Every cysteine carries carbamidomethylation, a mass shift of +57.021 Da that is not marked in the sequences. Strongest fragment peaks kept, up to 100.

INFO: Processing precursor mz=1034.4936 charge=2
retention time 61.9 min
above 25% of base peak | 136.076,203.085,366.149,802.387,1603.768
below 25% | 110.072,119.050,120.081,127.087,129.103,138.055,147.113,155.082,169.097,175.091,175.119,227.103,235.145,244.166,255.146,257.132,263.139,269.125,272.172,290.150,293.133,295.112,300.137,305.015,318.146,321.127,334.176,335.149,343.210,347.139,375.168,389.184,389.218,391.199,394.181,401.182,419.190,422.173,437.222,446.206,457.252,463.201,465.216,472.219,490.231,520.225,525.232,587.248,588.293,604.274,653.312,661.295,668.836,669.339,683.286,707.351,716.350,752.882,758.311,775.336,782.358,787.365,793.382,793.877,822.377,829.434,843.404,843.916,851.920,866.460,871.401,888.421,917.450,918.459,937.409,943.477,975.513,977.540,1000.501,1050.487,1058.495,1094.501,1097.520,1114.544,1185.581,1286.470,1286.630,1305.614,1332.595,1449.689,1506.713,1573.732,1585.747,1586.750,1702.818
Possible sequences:
1) AMYVPGYTANGNIQMNAPR (confidence 0.99)
Mods: none
Formula: C89H138N26O27S2
Monoisotopic mass: 2066.9666 Da
Precursor error: +2.9 ppm
Protein: Calcium-activated chloride channel regulator 2 (CLCA2, Q9UQC9)
Species: Homo sapiens
Measured neutral mass: 2066.973 Da
Stretches of unproven order: A1-M2
Peak annotations: y1+ = 175.119, y2+ = 272.172, y3+ = 343.210, y4+ = 457.252, y5+ = 588.293, y6+ = 716.350, y7+ = 829.434, y8+ = 943.477, y9+ = 1000.501, y10+ = 1114.544, y11+ = 1185.581, y12+ = 1286.630, y13+ = 1449.689, y14+ = 1506.713, y15+ = 1603.768, y15++ = 802.387, y16++ = 851.920, b2+ = 203.085, b3+ = 366.149, b4+ = 465.216, b7+ = 782.358, y2-NH3+ = 255.146, y10-NH3+ = 1097.520, y15-H2O+ = 1585.747, y15-NH3+ = 1586.750, y15-H2O++ = 793.382, y15-NH3++ = 793.877, y16-NH3++ = 843.404, a2+ = 175.091, a4+ = 437.222, int PG-CO = 127.087, int PG = 155.082, int AP = 169.097, int YV-CO = 235.145, int YV = 263.139, int MY = 295.112, int PGY = 318.146, int MYV = 394.181, int PGYT = 419.190, int PGYTA = 490.231, int PGYTAN = 604.274, Y immonium = 136.076

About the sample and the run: Sample: Homo sapiens. The sample: material: bladder tissue; method: LC-MS/MS, Q Exactive HF. Fragmentation: HCD.